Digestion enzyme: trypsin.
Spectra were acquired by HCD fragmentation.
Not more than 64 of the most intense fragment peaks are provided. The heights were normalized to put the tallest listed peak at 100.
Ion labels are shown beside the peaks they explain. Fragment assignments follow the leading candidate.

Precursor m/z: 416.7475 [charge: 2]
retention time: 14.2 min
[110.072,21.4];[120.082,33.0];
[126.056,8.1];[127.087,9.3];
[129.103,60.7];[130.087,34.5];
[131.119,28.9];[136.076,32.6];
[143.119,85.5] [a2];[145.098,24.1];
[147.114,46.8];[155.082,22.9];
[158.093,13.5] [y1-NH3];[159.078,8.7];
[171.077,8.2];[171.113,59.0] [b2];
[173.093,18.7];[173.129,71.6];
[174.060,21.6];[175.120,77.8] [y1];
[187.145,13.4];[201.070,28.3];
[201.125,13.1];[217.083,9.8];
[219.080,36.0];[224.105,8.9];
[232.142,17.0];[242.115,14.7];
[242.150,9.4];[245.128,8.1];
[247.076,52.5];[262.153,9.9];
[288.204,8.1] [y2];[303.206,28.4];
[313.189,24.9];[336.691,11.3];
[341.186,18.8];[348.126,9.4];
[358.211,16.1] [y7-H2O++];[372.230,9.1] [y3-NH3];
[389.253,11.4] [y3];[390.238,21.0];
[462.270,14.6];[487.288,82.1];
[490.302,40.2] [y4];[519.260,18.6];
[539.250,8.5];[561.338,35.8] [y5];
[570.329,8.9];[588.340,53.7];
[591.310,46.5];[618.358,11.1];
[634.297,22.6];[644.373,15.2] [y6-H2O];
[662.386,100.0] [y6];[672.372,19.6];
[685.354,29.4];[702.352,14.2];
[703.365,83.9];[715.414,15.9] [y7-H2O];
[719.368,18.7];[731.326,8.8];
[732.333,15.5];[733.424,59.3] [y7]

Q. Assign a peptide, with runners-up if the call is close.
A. VATATTLR - 99%

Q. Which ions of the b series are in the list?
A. b2.

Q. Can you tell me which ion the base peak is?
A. The ion y6 accounts for m/z 662.386: the last 6 residues (TATTLR), charge 1+.

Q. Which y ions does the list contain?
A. y1, y2, y3, y4, y5, y6 and y7.

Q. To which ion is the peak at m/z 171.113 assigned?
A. The ion at m/z 171.113 is b2, corresponding to the first 2 residues (VA), charge 1+.